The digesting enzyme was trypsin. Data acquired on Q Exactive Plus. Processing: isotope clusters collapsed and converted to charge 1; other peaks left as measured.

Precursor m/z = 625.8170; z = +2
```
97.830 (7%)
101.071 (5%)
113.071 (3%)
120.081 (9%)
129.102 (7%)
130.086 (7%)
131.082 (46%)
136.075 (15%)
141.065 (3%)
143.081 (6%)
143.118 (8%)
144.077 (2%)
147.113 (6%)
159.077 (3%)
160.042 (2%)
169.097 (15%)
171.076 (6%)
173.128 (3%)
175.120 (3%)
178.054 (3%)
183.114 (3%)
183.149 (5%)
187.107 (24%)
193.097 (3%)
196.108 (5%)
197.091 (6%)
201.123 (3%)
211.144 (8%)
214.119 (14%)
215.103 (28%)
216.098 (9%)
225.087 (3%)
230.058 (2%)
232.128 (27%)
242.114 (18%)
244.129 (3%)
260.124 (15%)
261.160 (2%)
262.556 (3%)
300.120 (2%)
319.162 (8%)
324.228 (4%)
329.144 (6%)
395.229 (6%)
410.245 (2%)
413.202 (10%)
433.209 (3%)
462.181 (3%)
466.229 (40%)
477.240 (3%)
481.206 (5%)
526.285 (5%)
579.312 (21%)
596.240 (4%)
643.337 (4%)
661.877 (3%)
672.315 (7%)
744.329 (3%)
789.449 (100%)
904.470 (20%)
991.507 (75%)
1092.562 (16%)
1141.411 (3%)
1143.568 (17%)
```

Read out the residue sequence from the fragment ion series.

The precursor's neutral mass is 1249.619 Da, given m/z 625.8170 and charge 2+.

For the y series, read from the C-terminus and start from water plus a proton (19.018):
y1 147.113: +128.095 = K
y3 319.162: +172.049 = tentatively D + G, order unknown
y4 466.229: +147.067 = F
y5 579.312: +113.083 = L/I
y7 789.449: +210.137 = tentatively L/I + P, order unknown
y8 904.470: +115.021 = D
y9 991.507: +87.037 = S
y10 1092.562: +101.055 = T
Between the last y ion and the whole peptide (MH+): 158.06 = tentatively A + S, or G + T, order unknown

In the b series, reading runs from the N-terminus and begins at a proton (1.007):
b? 159.077: +158.070 = tentatively A + S, or G + T, order unknown
b? 260.124: +101.047 = T
b? 462.181: +202.057 = tentatively D + S, order unknown
b? 672.315: +210.134 = tentatively L/I + P, order unknown

Putting the steps together: <gap 158.070>TSD<gap 210.134>LF<gap 172.049>K. This is not a full sequence. L is written for L/I.

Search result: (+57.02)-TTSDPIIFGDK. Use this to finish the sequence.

The gap of 158.070 is (+57.02)-T, calculated 158.069.
The gap of 210.134 is PI, calculated 210.137.
The gap of 172.049 is GD, calculated 172.048.
Whole peptide: calculated 1249.619 Da, measured 1249.619.

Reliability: highly likely
Peak identities: 147.113 (y(1)) | 319.162 (y(3)) | 466.229 (y(4)) | 579.312 (y(5)) | 789.449 (y(7)) | 395.229 (y(7)++) | 904.470 (y(8)) | 991.507 (y(9)) | 1092.562 (y(10)) | 159.077 (b(1)) | 260.124 (b(2)) | 462.181 (b(4)) | 672.315 (b(6)) | 129.102 (y(1)-H2O) | 130.086 (y(1)-NH3) | 244.129 (y(2)-H2O) | 242.114 (b(2)-H2O) | 329.144 (b(3)-H2O) | 131.082 (a(1)) | 232.128 (a(2)) | 183.149 (internal PI-CO) | 211.144 (internal PI) | 261.160 (internal IF) | 300.120 (internal SDP) | 324.228 (internal PII) | 413.202 (internal SDPI) | 433.209 (internal IFGD) | 120.081 (F immonium)